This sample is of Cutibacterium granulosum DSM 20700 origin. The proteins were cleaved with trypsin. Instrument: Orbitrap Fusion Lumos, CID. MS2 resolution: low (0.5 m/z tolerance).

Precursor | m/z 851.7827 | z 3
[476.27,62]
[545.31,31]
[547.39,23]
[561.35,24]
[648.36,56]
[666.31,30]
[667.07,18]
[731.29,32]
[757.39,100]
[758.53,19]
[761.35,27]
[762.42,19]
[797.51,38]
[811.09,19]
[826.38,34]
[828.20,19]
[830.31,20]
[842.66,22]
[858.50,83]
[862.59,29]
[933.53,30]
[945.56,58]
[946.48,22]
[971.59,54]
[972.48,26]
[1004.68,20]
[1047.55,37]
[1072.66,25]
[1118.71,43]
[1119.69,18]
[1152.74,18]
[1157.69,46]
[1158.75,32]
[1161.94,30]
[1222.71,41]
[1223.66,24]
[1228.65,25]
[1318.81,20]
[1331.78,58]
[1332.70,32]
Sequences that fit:
1. TVLVAHTLSQATPDDAATLTAMLGR - good, 90%
Molecular formula: C109H185N31O37S
Monoisotopic mass: 2552.3268 Da
Error: -0.2 ppm
Bonds covered: 9 of 24
Source protein: Bifunctional short chain isoprenyl diphosphate synthase (H641_06438, U1FAX8)
Protein positions: 279-303
Protein's organism: Cutibacterium granulosum
Measured neutral mass: 2552.326 Da
Order not fixed by the main ion series: T1-A11, P13-A16, M22-L23, G24-R25
Peak assignments: 476.27 y4; 547.39 y5; 561.35 b11²⁺; 648.36 y6; 666.31 y13²⁺; 761.35 y7; 811.09 b16²⁺; 862.59 y8; 933.53 y9; 1152.74 b23-H2O²⁺; 1161.94 b23²⁺; 1222.71 b12; 1223.66 b12 isotope; 1331.78 y13; 1332.70 y13 isotope